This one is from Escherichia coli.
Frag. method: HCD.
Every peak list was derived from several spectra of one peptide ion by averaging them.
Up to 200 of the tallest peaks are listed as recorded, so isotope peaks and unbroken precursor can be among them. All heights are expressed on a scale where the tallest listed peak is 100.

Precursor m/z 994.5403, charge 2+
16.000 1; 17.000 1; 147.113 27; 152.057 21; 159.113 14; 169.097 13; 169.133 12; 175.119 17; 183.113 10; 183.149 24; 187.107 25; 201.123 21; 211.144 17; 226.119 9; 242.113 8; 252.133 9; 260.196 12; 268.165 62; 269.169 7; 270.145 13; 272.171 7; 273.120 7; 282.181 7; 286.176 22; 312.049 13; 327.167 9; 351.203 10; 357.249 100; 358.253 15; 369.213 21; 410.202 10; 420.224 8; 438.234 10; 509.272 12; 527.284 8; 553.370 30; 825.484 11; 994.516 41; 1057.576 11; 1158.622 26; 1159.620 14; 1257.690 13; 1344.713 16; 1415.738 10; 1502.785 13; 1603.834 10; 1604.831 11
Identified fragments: y1 = 147.11 | y2 = 260.20 | y3 = 357.25 | y5 = 553.37 | y8 = 825.48 | y10 = 1057.58 | y11 = 1158.62 | y12 = 1257.69 | y13 = 1344.71 | y15 = 1502.79 | y16 = 1603.83 | b2 = 187.11 | b3 = 286.18 | b2-H2O = 169.10 | b3-H2O = 268.17 | a2 = 159.11 | internal-VT-H2O = 183.11 | internal-PL-CO = 183.15 | internal-VT = 201.12 | internal-PL = 211.14 | internal-QP = 226.12 | internal-SGQ = 273.12 | b3-H2O M+1 = 269.17 | y3 M+1 = 358.25 | y11 M+1 = 1159.62 | y16 M+1 = 1604.83
Peptide matches:
  VSVVTSASVTTMSGQPVPLK 99%
Monoisotopic mass: 1987.0660 Da
Share of listed intensity explained: 69%
Backbone bonds with an ion: 13 of 19